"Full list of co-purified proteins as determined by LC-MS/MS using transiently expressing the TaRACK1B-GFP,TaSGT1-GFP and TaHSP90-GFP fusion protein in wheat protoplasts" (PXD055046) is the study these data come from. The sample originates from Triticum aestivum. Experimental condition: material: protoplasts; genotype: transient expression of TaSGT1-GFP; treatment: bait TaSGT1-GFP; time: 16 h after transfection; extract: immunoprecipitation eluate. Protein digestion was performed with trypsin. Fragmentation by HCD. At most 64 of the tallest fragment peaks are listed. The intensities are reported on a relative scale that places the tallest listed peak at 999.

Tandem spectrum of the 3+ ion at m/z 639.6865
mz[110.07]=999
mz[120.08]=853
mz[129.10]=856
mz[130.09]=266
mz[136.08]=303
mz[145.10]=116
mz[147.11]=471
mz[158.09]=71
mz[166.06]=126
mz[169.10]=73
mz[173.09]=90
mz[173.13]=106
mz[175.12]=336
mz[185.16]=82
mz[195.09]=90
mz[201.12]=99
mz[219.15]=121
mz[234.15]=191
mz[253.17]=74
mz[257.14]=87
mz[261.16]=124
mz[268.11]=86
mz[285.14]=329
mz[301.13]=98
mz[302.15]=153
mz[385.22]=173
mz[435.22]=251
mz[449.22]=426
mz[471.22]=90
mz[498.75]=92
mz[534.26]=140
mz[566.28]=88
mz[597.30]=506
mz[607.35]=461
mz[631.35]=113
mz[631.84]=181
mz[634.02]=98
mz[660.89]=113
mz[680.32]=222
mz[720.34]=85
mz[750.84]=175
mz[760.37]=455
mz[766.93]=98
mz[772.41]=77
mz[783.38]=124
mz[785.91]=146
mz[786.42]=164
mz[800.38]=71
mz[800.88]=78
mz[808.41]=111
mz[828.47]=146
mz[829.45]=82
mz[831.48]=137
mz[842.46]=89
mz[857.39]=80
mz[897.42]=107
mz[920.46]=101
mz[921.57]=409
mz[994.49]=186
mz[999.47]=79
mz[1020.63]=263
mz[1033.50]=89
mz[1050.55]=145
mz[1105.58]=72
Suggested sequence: IRDPDYHVALRPHLSK, probability 99%
Molecular formula: C86H137N27O23
Calculated monoisotopic mass: 1916.0381 Da
Error: -0.2 ppm
Intensity explained: 51%
Cleavages seen: 8 of 15
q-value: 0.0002
Observed mass: 1916.038 Da
Residues the ladder does not order: I1-D3, P4-D5, A9-H13
Explained peaks:
147.11	y1 +K
234.15	y2 +S
921.57	y8
1020.63	y9 +V
660.89	y11++ +YH
766.93	y13++ +PD
385.22	b3 +IRD
597.30	b5 +PD
760.37	b6 +Y
897.42	b7 +H
449.22	b7++
498.75	b8++ +V
785.91	b13++
842.46	b14++ +L
129.10	y1-H2O
130.09	y1-NH3
253.17	b2-NH3
634.02	p-NH3+++
173.13	internal-LS-CO
201.12	internal-LS
301.13	internal-YH
110.07	imm H
136.08	imm Y